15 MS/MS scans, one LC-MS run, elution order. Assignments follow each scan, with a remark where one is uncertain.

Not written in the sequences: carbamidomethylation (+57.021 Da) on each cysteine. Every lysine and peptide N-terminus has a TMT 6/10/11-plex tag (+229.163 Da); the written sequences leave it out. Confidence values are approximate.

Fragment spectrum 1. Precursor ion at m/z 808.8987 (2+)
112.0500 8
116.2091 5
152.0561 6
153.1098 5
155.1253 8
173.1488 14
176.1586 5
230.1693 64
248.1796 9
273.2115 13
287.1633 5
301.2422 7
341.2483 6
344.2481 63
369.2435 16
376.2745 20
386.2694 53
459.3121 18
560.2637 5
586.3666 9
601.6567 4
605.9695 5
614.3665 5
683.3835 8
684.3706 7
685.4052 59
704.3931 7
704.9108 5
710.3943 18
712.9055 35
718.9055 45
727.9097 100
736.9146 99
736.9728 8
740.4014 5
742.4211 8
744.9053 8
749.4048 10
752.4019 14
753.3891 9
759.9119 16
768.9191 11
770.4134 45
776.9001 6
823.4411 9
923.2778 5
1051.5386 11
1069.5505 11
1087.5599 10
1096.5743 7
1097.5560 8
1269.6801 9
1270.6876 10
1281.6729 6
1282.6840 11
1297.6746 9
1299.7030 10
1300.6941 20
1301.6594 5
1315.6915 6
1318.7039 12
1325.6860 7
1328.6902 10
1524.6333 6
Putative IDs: {"RPMSS(ph)PEM(ox)K": "probable, 85%", "RPMS(ph)SPEM(ox)K": "outside chance, 10%"}
The site of the modification is ambiguous.
Fragment annotation, assuming the first:
ion	m/z
whole tag	230.1693
y1	376.2745
b1	386.2694
y2-64	459.3121
a3	586.3666
b3	614.3665
b4-18	683.3835
b4-17	684.3706
y4-64	685.4052
y4	749.4048
prec-98(2+)	759.9119
b5-98	770.4134
prec-64(2+)	776.9001

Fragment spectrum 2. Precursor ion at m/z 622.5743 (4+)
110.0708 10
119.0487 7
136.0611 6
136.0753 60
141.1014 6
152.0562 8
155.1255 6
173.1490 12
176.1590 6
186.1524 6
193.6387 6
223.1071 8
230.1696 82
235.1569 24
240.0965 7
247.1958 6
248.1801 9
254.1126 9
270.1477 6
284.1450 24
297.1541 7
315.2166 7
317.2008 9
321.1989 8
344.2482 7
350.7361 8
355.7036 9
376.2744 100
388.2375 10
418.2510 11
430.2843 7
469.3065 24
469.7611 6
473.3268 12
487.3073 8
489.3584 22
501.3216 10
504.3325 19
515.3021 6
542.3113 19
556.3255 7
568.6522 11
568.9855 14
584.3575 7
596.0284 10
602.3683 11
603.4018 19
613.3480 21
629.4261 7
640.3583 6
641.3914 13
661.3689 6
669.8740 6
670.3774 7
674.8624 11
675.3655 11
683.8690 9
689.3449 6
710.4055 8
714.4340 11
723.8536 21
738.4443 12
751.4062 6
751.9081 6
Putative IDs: {"RT(ph)PGRPTSSQSYEQNIK": "uncertain, 60%", "RTPGRPTS(ph)SQSYEQNIK": "outside chance, 10%", "RTPGRPTSS(ph)QSYEQNIK": "outside chance, 10%", "RTPGRPT(ph)SSQSYEQNIK": "outside chance, 5%"}
The site of the modification is ambiguous.
Fragment annotation, assuming the first:
ion	m/z
imm(Y)	136.0753
b1(2+)	193.6387
whole tag	230.1696
b2-98(2+)	235.1569
b2(2+)	284.1450
y1	376.2744
b2-98	469.3065
y2	489.3584
y3	603.4018
b10-98(2+)	640.3583
b11-98(2+)	683.8690
b10(2+)	689.3449
y4-17	714.4340
b11-18(2+)	723.8536

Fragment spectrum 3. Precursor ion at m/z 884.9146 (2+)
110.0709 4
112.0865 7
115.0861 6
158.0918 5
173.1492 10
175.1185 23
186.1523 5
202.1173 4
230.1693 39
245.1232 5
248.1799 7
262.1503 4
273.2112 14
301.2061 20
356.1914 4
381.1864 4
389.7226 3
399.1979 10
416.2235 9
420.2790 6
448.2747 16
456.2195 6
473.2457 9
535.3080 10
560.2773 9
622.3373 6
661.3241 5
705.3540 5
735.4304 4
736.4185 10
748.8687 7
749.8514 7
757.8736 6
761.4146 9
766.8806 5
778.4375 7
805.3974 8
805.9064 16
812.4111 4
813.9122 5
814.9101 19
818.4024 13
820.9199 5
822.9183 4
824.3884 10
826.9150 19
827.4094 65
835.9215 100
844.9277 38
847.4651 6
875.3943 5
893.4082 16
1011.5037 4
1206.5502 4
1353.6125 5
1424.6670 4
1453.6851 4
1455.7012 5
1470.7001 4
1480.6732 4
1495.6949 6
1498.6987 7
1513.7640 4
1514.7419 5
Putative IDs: {"AFSSRS(ph)YTSGPGSR": "secure, 98%"}
Fragment annotation:
ion	m/z
imm(R-17)	112.0865
y1-17	158.0918
y1	175.1185
whole tag	230.1693
y2-17	245.1232
y2	262.1503
a1	273.2112
b1	301.2061
y4-17	399.1979
y4	416.2235
a2	420.2790
b2	448.2747
y5-17	456.2195
y5	473.2457
b3	535.3080
y6	560.2773
b4	622.3373
y7	661.3241
b12-98(2+)	705.3540
b13-98(2+)	748.8687
b5-17	761.4146
b5	778.4375
y8	824.3884
prec-98(2+)	835.9215
b6-98	847.4651
y9-98	893.4082
b10	1353.6125

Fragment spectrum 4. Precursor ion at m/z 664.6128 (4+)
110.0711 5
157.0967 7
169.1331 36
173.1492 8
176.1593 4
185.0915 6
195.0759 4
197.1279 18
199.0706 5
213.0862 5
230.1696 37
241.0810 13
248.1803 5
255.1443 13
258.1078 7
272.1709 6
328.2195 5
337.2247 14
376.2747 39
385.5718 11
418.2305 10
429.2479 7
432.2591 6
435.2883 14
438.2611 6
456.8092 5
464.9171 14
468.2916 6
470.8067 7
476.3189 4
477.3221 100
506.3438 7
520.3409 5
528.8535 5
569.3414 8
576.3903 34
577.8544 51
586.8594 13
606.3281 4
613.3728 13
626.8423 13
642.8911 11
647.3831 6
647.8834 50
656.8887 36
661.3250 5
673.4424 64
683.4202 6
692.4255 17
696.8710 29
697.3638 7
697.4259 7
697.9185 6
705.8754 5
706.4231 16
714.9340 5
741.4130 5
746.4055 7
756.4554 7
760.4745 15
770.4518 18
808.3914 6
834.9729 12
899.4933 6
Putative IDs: {"RKGS(ph)AVDASVQEESPVTK": "secure, 99%"}
Fragment annotation:
ion	m/z
int. SP-28	157.0967
int. PV-28	169.1331
int. SP	185.0915
int. PV	197.1279
whole tag	230.1696
int. QE	258.1078
y4-18(2+)	328.2195
y4(2+)	337.2247
y1	376.2747
b7(3+)	418.2305
b4-98(2+)	435.2883
b5-98(2+)	470.8067
y2	477.3221
b6-98(2+)	520.3409
y3	576.3903
b7-98(2+)	577.8544
b8-98(2+)	613.3728
b7(2+)	626.8423
b9-98(2+)	656.8887
y4	673.4424
b9-18(2+)	696.8710
b9-17(2+)	697.3638
b9(2+)	705.8754
b10-98(2+)	706.4231
b10-18(2+)	746.4055
y5	760.4745
b11-98(2+)	770.4518
b12-98(2+)	834.9729
b13-98(2+)	899.4933

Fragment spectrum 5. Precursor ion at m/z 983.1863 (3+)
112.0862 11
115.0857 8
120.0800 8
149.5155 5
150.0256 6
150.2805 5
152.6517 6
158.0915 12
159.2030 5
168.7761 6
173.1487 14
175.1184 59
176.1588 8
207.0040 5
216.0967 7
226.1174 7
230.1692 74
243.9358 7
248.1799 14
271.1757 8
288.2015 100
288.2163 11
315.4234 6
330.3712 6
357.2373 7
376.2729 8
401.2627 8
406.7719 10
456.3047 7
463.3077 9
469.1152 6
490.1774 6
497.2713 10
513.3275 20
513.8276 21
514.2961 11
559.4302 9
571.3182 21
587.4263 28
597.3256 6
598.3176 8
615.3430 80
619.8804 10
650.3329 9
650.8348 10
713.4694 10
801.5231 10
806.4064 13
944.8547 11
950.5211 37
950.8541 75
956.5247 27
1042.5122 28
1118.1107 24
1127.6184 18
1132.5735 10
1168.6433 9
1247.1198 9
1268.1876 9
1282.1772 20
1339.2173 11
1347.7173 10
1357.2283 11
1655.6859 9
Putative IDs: {"KGS(ph)VVNVNPTNTRPQSDTPEIR": "secure, 99%"}
Fragment annotation:
ion	m/z
imm(R-17)	112.0862
y1-17	158.0915
y1	175.1184
int. TN	216.0967
int. PQ	226.1174
whole tag	230.1692
y2-17	271.1757
y2	288.2015
b3-98(2+)	357.2373
b4-98(2+)	406.7719
b5-98(2+)	456.3047
y4-17	497.2713
b6-98(2+)	513.3275
b6-98(2+) iso1	513.8276
y4	514.2961
a1	559.4302
b1	587.4263
y5-17	598.3176
y5	615.3430
b8-98(2+)	619.8804
y11(2+)	650.3329
y11(2+) iso1	650.8348
b3-98	713.4694
y14(2+)	806.4064
prec-98(3+)	950.5211
prec-98(3+) iso1	950.8541
y9	1042.5122
b17-98(2+)	1118.1107
b18-98(2+)	1168.6433

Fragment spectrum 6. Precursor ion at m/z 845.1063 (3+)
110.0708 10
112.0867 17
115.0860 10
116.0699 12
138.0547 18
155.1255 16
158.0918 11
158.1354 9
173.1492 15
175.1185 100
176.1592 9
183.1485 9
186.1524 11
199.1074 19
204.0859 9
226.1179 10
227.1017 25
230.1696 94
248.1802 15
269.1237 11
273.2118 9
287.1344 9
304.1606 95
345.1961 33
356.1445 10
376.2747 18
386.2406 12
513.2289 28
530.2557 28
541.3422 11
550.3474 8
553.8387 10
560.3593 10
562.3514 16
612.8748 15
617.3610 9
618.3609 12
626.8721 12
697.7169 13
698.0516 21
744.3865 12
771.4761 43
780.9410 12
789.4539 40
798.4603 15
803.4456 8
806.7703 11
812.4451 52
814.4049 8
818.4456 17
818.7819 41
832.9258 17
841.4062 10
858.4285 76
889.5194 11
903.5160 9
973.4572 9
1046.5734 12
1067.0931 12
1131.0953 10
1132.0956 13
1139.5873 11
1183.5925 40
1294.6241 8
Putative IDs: {"DKS(ph)PVREPIDNLTPEER": "secure, 99%"}
Fragment annotation:
ion	m/z
imm(R-17)	112.0867
y1-17	158.0918
y1	175.1185
int. TP	199.1074
int. EP	227.1017
whole tag	230.1696
y2-17	287.1344
y2	304.1606
b1	345.1961
int. PEE	356.1445
b3-98(2+)	386.2406
y4-17	513.2289
y4	530.2557
b6-98(2+)	562.3514
b7-98(2+)	626.8721
y6	744.3865
b3-98	771.4761
b10-98(2+)	789.4539
prec-98(3+)	812.4451
y14(2+)	832.9258
y7-17	841.4062
y7	858.4285
y8	973.4572
y10	1183.5925
y11-18	1294.6241

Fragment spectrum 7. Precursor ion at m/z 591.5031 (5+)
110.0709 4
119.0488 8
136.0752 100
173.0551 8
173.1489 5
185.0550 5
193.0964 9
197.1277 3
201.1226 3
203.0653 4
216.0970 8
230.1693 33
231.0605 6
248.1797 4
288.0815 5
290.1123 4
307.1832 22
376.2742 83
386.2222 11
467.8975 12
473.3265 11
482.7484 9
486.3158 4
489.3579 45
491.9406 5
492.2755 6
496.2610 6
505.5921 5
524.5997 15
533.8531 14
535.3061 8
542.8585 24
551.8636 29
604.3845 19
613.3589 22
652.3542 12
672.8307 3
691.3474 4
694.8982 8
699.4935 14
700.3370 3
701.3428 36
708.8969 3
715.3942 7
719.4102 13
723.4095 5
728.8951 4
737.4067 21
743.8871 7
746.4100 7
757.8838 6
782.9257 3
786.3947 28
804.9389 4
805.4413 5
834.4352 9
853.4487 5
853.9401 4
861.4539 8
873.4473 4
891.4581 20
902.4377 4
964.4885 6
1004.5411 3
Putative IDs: {"RGTS(ph)PRPPEGGLGYSQLGDDDLK": "probable, 90%", "RGT(ph)SPRPPEGGLGYSQLGDDDLK": "outside chance, 5%"}
The site of the modification is ambiguous.
Fragment annotation, assuming the first:
ion	m/z
imm(Y)	136.0752
int. GD	173.0551
int. DD-28	203.0653
int. SQ	216.0970
whole tag	230.1693
int. DD	231.0605
int. GDD	288.0815
b4-98(2+)	307.1832
y1	376.2742
b11(3+)	467.8975
b6(2+)	482.7484
y2	489.3579
b12(3+)	505.5921
b13(3+)	524.5997
y3	604.3845
b4-98	613.3589
b11-98(2+)	652.3542
b10(2+)	672.8307
b11(2+)	701.3428
b12-98(2+)	708.8969
y4	719.4102
b13-98(2+)	737.4067
b12(2+)	757.8838
b13(2+)	786.3947
y5	834.4352
y6-18	873.4473
y6	891.4581
b15-18(2+)	902.4377
b6	964.4885
y7	1004.5411

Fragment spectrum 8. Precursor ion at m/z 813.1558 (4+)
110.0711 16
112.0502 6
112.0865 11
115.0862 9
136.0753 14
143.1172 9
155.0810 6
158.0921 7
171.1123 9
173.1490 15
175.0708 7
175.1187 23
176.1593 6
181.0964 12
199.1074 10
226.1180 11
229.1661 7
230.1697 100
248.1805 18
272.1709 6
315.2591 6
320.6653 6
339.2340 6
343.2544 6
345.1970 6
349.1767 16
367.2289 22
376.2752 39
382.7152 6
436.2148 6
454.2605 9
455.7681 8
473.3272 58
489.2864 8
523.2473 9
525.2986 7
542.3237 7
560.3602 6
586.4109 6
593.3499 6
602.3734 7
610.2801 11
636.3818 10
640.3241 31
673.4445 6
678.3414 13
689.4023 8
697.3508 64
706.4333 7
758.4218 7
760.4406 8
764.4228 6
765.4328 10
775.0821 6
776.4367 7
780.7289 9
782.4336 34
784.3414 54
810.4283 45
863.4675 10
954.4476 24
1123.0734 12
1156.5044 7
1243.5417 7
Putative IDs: {"HSADGIPPTVLRS(ph)PVGLSSDGISSSSSSSR": "favoured, 70%", "HSADGIPPT(ph)VLRSPVGLSSDGISSSSSSSR": "outside chance, 25%"}
The site of the modification is ambiguous.
Fragment annotation, assuming the first:
ion	m/z
imm(H)	110.0711
imm(R-17)	112.0865
int. GI-28	143.1172
y1-17	158.0921
int. GI	171.1123
int. SS	175.0708
y1	175.1187
int. PT-18	181.0964
int. PT	199.1074
whole tag	230.1697
b4(2+)	320.6653
a1	339.2340
b1	367.2289
y4	436.2148
b2	454.2605
y5	523.2473
b3	525.2986
y6	610.2801
b4	640.3241
b5	697.3508
a6	782.4336
y8	784.3414
b6	810.4283
y10	954.4476
y23-98(2+)	1123.0734
y12	1156.5044
y13	1243.5417

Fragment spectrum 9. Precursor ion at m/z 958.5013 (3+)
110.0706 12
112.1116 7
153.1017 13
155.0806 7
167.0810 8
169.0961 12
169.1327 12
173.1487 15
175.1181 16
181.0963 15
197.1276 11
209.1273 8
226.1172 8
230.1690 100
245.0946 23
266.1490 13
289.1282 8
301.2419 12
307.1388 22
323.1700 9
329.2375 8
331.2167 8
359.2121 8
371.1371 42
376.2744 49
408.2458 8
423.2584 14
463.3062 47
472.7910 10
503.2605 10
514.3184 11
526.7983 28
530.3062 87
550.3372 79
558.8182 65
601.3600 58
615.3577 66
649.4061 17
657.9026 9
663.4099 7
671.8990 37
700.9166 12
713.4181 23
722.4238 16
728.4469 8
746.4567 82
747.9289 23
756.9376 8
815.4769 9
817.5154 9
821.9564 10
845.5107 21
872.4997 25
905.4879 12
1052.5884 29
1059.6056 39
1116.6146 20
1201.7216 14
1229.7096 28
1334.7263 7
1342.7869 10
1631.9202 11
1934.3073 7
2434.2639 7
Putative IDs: {"EKEVDGLLTSEPM(ox)GS(ph)PVSSK": "probable, 95%"}
Fragment annotation:
ion	m/z
int. PV-28	169.1327
int. PV	197.1276
whole tag	230.1690
int. PM(ox)	245.0946
a1	331.2167
b1	359.2121
y1	376.2744
y6-98(2+)	408.2458
b3(2+)	423.2584
y2	463.3062
b4(2+)	472.7910
b5(2+)	530.3062
y3	550.3372
b6(2+)	558.8182
b7(2+)	615.3577
y4	649.4061
b8(2+)	671.8990
b9-18(2+)	713.4181
b9(2+)	722.4238
y5-18	728.4469
y5	746.4567
b10-18(2+)	756.9376
y6-98	815.4769
a3	817.5154
b3	845.5107
y7-98	872.4997
b5	1059.6056
a7	1201.7216
b7	1229.7096
b8	1342.7869

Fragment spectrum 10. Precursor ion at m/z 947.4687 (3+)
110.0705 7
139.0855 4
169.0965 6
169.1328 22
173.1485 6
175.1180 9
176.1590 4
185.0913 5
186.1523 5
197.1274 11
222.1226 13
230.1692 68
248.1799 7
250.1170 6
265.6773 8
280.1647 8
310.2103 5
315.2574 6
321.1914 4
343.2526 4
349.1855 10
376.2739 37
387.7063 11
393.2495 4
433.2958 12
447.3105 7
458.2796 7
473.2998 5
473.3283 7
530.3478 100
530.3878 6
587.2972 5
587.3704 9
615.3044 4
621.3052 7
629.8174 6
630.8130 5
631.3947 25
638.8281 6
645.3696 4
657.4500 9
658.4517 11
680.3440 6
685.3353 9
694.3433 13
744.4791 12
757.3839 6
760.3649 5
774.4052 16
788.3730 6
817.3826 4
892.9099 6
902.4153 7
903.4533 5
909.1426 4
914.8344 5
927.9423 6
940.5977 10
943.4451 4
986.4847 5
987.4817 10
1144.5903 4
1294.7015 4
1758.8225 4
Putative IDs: {"SRWDETPASQMGGST(ph)PVLTPGK": "uncertain, 60%", "SRWDETPASQMGGS(ph)TPVLTPGK": "outside chance, 15%", "SRWDETPAS(ph)QMGGSTPVLTPGK": "outside chance, 10%", "SRWDET(ph)PASQMGGSTPVLTPGK": "outside chance, 5%"}
The site of the modification is ambiguous.
Fragment annotation, assuming the first:
ion	m/z
int. PA	169.0965
int. PV-28	169.1328
int. PV	197.1274
whole tag	230.1692
y3(2+)	265.6773
int. PVL	310.2103
b3-18(2+)	321.1914
y1	376.2739
b4(2+)	387.7063
y2	433.2958
b2	473.2998
y3	530.3478
b9-18(2+)	621.3052
y4	631.3947
b10-18(2+)	685.3353
b10(2+)	694.3433
y5	744.4791
b4-17	757.3839
b4	774.4052
b12(2+)	788.3730
b5	903.4533
y7	940.5977
b6-18	986.4847

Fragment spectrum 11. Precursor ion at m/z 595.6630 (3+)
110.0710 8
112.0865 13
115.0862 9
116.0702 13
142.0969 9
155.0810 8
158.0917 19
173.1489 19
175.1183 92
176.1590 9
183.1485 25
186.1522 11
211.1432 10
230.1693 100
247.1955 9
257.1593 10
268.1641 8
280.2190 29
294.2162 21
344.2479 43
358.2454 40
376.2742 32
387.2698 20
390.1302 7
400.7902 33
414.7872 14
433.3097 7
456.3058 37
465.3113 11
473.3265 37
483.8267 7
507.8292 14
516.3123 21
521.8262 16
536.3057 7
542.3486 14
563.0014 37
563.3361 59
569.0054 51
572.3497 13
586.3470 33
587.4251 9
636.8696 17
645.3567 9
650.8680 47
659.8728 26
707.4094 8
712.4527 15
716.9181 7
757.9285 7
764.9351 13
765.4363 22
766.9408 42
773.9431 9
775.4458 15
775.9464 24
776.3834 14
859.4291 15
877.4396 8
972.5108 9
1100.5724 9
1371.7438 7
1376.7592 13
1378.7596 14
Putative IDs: {"KQIT(ph)MEELVR": "secure, 99%"}
Fragment annotation:
ion	m/z
imm(R-17)	112.0865
y1-17	158.0917
y1	175.1183
whole tag	230.1693
y2-17	257.1593
b1(2+)	294.2162
b2(2+)	358.2454
y3	387.2698
int. MEE	390.1302
b3(2+)	414.7872
b4-98(2+)	456.3058
y4	516.3123
b5-98(2+)	521.8262
prec-98(3+)	563.0014
prec-98(3+) iso1	563.3361
b6-98(2+)	586.3470
b1	587.4251
y5	645.3567
b7-98(2+)	650.8680
b8-98(2+)	707.4094
y7-98	859.4291
y8-98	972.5108
y9-98	1100.5724

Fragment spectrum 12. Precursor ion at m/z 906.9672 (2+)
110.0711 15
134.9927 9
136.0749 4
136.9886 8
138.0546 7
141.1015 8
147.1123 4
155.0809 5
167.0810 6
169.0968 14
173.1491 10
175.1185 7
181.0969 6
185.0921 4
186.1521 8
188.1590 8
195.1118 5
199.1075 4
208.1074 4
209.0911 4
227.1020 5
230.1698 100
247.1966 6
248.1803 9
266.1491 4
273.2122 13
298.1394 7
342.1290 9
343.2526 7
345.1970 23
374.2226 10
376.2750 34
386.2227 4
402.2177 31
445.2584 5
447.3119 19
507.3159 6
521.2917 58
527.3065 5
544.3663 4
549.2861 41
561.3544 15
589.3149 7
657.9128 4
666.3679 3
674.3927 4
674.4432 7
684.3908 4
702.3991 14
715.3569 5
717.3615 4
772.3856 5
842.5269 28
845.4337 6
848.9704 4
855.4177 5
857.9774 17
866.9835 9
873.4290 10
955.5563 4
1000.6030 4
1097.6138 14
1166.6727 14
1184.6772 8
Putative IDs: {"DGFPS(ph)GTPALNAK": "favoured, 75%", "DGFPSGT(ph)PALNAK": "outside chance, 25%"}
The site of the modification is ambiguous.
Fragment annotation, assuming the first:
ion	m/z
int. PA-28	141.1015
int. PA	169.0968
int. TP-18	181.0969
int. TP	199.1075
whole tag	230.1698
b1	345.1970
a2	374.2226
y1	376.2750
b2	402.2177
y2	447.3119
a3	521.2917
b3	549.2861
y3	561.3544
y4	674.4432
b5-98	715.3569
b6-98	772.3856
y6	842.5269
prec-98(2+)	857.9774
b7-98	873.4290
y8	1000.6030
y10-98	1166.6727

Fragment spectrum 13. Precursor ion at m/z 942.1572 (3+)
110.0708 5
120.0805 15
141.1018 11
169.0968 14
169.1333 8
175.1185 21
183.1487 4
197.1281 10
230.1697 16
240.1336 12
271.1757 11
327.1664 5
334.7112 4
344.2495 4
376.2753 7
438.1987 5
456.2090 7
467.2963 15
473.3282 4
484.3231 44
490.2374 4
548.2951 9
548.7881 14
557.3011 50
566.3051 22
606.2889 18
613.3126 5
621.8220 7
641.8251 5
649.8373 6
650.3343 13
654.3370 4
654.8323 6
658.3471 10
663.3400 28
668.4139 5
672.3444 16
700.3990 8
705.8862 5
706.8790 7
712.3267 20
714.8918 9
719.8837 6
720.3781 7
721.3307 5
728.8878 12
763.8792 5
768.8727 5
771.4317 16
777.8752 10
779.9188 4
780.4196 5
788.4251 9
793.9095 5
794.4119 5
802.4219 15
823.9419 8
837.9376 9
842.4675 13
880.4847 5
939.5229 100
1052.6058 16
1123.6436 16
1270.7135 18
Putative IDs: {"RRGS(ph)SGSVDETLFALPAASEPVIR": "probable, 85%", "RRGSSGS(ph)VDETLFALPAASEPVIR": "outside chance, 10%"}
The site of the modification is ambiguous.
Fragment annotation, assuming the first:
ion	m/z
imm(F)	120.0805
int. PA-28	141.1018
int. PA	169.0968
int. PV-28	169.1333
y1	175.1185
int. PV	197.1281
whole tag	230.1697
int. PAA	240.1336
y2-17	271.1757
int. PAAS	327.1664
b4-98(2+)	334.7112
int. PAASE	456.2090
y4-17	467.2963
y4	484.3231
b7-18(2+)	490.2374
b9-98(2+)	557.3011
b9(2+)	606.2889
b10-98(2+)	621.8220
b4-98	668.4139
b11-98(2+)	672.3444
y6	700.3990
b11-18(2+)	712.3267
b11(2+)	721.3307
b12-98(2+)	728.8878
b12-18(2+)	768.8727
y7	771.4317
b12(2+)	777.8752
b13-98(2+)	802.4219
b14-98(2+)	837.9376
y8	842.4675
y9	939.5229
y10	1052.6058
y11	1123.6436
y12	1270.7135

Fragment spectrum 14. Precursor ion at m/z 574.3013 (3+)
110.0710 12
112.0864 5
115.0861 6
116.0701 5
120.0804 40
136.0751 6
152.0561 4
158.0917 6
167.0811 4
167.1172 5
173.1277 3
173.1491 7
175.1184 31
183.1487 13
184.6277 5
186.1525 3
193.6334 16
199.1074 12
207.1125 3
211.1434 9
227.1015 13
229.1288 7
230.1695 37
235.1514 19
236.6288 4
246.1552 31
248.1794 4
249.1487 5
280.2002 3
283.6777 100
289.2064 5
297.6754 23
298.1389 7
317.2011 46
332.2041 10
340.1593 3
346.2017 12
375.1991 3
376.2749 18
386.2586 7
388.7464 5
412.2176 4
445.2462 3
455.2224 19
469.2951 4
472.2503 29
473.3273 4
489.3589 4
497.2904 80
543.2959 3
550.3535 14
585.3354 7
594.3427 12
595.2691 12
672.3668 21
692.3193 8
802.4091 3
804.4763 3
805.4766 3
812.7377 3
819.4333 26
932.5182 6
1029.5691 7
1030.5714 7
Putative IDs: {"SPT(ph)PPLFSLPEAR": "probable, 95%"}
Fragment annotation:
ion	m/z
imm(R-17)	112.0864
imm(F)	120.0804
y1-17	158.0917
y1	175.1184
int. PL-28	183.1487
int. PE-28	199.1074
int. PL	211.1434
int. PE	227.1015
y2-17	229.1288
whole tag	230.1695
y4(2+)	236.6288
y2	246.1552
a1	289.2064
int. PEA	298.1389
b1	317.2011
y3	375.1991
a2	386.2586
int. PLFS	445.2462
y4-17	455.2224
y4	472.2503
b3-98	497.2904
y5	585.3354
b4-98	594.3427
b3	595.2691
y6	672.3668
b4	692.3193
y7-17	802.4091
b6-98	804.4763
y7	819.4333
y8	932.5182
y9	1029.5691
y9 iso1	1030.5714

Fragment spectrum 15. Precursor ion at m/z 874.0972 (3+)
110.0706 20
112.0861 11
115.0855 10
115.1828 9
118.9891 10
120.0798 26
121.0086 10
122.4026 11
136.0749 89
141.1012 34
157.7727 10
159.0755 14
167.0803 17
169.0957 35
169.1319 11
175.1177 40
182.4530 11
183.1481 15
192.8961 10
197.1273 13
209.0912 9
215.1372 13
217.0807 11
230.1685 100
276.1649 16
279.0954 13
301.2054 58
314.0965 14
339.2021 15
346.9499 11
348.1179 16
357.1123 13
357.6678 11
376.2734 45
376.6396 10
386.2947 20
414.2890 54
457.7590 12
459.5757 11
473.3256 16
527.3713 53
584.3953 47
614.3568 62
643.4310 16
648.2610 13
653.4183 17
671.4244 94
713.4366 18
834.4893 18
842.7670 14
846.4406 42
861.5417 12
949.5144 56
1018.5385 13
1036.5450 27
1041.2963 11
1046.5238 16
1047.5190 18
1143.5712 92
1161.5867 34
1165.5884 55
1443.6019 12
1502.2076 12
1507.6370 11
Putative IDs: {"AILGSYDSELTPAEYS(ph)PQLTR": "secure, 99%"}
Fragment annotation:
ion	m/z
imm(R-17)	112.0861
imm(Y)	136.0749
int. PA-28	141.1012
int. PA	169.0957
y1	175.1177
int. LT-18	197.1273
int. LT	215.1372
int. SE	217.0807
whole tag	230.1685
y2	276.1649
int. YD	279.0954
b1	301.2054
int. PQL	339.2021
a2	386.2947
b2	414.2890
b3	527.3713
b4	584.3953
y5	614.3568
a5	643.4310
b5-18	653.4183
b5	671.4244
b6	834.4893
y7-98	846.4406
b7	949.5144
b8-18	1018.5385
b8	1036.5450
y9-98	1046.5238
y9-98 iso1	1047.5190
y10-98	1143.5712
b9	1165.5884

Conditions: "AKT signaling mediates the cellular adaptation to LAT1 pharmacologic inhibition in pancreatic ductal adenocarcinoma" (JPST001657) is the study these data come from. Species of origin: Homo sapiens. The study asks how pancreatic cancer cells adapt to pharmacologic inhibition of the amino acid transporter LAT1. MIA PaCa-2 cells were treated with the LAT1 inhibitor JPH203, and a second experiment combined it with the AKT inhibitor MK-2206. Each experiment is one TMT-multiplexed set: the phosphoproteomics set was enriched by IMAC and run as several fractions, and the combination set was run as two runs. The proteins were cleaved with trypsin. Recorded on Q Exactive.